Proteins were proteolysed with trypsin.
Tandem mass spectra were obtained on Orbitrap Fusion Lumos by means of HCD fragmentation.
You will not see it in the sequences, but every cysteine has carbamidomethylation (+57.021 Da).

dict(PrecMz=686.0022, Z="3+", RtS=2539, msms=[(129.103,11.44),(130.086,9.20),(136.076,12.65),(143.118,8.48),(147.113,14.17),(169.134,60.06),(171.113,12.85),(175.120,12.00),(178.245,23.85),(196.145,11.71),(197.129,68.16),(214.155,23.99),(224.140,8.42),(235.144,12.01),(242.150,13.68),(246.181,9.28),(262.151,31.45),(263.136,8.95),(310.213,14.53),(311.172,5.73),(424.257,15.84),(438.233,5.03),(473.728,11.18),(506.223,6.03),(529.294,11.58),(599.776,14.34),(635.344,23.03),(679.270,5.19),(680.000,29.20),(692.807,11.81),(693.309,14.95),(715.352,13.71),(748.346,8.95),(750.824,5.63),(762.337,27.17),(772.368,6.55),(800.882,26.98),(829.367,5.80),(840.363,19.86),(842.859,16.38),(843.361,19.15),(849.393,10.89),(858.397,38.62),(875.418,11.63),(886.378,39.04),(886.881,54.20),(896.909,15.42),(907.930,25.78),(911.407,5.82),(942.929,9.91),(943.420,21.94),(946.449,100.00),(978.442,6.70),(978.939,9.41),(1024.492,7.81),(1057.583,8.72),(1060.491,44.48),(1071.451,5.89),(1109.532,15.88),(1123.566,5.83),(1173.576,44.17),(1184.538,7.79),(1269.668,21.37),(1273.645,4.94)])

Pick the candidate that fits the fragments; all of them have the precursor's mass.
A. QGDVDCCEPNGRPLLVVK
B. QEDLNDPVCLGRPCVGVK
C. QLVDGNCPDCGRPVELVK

Candidate C. A count of matched b and y ions gives 2 for A, 5 for B and 11 for C.

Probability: 0.99
Matched peaks: 946.449 = b17-H2O²⁺, 858.397 = y15²⁺, 680.000 = prec-H2O³⁺, 800.882 = y14²⁺, 907.930 = y16²⁺, 214.155 = a2, 1269.668 = y11, 840.363 = b15-H2O²⁺, 896.909 = b16-H2O²⁺, 147.113 = y1, 715.352 = y12²⁺, 242.150 = b2, 529.294 = y9²⁺, 129.103 = y1-H2O, 849.393 = y15-H2O²⁺, 246.181 = y2, 130.086 = y1-NH3, 1057.583 = y9, 224.140 = b2-H2O, 772.368 = y13²⁺, 438.233 = b4-H2O